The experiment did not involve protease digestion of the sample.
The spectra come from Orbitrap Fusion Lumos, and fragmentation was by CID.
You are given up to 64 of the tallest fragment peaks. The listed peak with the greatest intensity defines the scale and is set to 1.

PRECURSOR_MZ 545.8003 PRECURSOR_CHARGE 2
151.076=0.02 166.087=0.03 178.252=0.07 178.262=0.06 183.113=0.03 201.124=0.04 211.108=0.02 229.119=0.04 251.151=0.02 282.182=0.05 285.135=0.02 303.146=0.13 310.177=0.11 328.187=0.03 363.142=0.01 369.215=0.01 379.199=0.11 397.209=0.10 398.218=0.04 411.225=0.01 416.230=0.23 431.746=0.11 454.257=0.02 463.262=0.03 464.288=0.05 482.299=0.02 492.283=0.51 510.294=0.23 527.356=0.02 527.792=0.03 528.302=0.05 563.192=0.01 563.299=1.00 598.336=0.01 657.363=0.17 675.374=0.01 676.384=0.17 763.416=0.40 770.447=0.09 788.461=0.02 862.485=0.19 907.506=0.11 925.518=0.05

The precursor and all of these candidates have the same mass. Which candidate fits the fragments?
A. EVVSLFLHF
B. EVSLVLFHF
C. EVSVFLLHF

Which one? A, EVVSLFLHF. A count of matched b and y ions gives 15 for A, 10 for B and 11 for C.

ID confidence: near certain
Annotated peaks: y1+ (166.087) | a2+ (201.124) | b2-H2O+ (211.108) | b2+ (229.119) | int. LH (251.151) | y2-H2O+ (285.135) | y2+ (303.146) | b3-H2O+ (310.177) | b3+ (328.187) | b4-H2O+ (397.209) | y3-H2O+ (398.218) | y3+ (416.230) | y7++ (431.746) | b8-H2O++ (454.257) | b8++ (463.262) | b5-H2O+ (510.294) | b5+ (528.302) | y4+ (563.299) | b6-H2O+ (657.363) | b6+ (675.374) | y5+ (676.384) | y6+ (763.416) | b7-H2O+ (770.447) | b7+ (788.461) | y7+ (862.485) | b8-H2O+ (907.506) | b8+ (925.518)